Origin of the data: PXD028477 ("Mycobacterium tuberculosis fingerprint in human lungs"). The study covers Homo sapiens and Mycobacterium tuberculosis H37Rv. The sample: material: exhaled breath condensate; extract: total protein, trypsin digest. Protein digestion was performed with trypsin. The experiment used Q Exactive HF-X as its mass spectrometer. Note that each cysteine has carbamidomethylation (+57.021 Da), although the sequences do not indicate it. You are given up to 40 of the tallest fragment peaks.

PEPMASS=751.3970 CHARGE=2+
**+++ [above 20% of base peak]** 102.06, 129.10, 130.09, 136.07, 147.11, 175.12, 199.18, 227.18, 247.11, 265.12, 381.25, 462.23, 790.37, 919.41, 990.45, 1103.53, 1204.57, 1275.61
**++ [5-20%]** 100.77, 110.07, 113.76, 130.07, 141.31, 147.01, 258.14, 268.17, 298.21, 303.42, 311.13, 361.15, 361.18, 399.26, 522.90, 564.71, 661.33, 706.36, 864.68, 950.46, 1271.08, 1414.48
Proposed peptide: LLATLAEEQATADR
Confidence: 99%
Not ruled out: nothing close
Modifications: none
Molecular formula: C63H108N18O24
Calculated mass: 1500.7784 Da
Precursor error: +0.7 ppm
Share of listed intensity explained: 60%
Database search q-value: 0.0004
Source protein: UPF0603 protein Rv2345 (Rv2345, P9WFJ5)
Protein's organism: Mycobacterium tuberculosis
Precursor neutral mass: 1500.779 Da
Order not shown by the fragments: Q9-A10, A12-D13
Assigned peaks: 102.06: E immonium, 175.12: y1+, 199.18: a2+, 227.18: b2+, 298.21: b3+, 361.18: y3+, 381.25: b4-H2O+, 399.26: b4+, 462.23: y4+, 661.33: y6+, 790.37: y7+, 919.41: y8+, 990.45: y9+, 1103.53: y10+, 1204.57: y11+, 1275.61: y12+